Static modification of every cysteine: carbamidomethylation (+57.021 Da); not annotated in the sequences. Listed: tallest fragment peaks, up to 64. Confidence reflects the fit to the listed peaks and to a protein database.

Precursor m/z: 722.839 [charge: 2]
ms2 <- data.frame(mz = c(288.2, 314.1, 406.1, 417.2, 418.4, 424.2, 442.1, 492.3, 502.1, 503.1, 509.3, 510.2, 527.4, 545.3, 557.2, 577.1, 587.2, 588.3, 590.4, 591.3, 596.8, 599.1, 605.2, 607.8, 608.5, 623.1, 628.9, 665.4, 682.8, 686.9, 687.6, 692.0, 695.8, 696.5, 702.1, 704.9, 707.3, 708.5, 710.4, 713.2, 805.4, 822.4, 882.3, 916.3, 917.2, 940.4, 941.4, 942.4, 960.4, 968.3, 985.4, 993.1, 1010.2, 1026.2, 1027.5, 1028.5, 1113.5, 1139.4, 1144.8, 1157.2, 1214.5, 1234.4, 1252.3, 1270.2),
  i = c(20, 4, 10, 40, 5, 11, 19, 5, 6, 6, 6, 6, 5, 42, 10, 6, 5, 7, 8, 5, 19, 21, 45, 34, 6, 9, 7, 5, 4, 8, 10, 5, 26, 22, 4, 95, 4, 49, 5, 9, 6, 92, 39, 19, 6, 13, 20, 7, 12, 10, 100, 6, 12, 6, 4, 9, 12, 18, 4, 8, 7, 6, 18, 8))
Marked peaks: 288.2 [y2]; 417.2 [y3]; 545.3 [y4]; 708.5 [y5]; 822.4 [y6]; 985.4 [y7]; 1113.5 [y8]; 557.2 [y8^2]; 1214.5 [y9]; 607.8 [y9^2]; 1028.5 [b8]; 527.4 [y4-18]; 805.4 [y6-17]; 314.1 [b3-18]; 442.1 [b4-18]; 605.2 [b5-18]; 882.3 [b7-18]; 1139.4 [b9-18]; 418.4 [y3+i]
Sequence: ETTQYNYQELR
How sure: very strong
Theoretical neutral mass: 1443.6630 Da | Share of listed intensity explained: 53% | Cleavages seen: 8 of 10 | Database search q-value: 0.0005 | Source protein: OSJNBa0058K23.12 protein (Os04g0619500, A0A0N7KJQ2) | Residues: 200-210 | Neutral mass: 1443.663 Da | Order not shown by the fragments: E1-T2, L10-R11

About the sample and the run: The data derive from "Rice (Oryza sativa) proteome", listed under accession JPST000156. The sample was obtained from Oryza sativa. Conditions of this sample: material: undifferentiated cultured cells; extract: tryptic digest; fraction: SCX fraction 2. For digestion, trypsin was used. Tandem mass spectra were obtained on LTQ Orbitrap. Fragment m/z values are accurate only to about 0.5.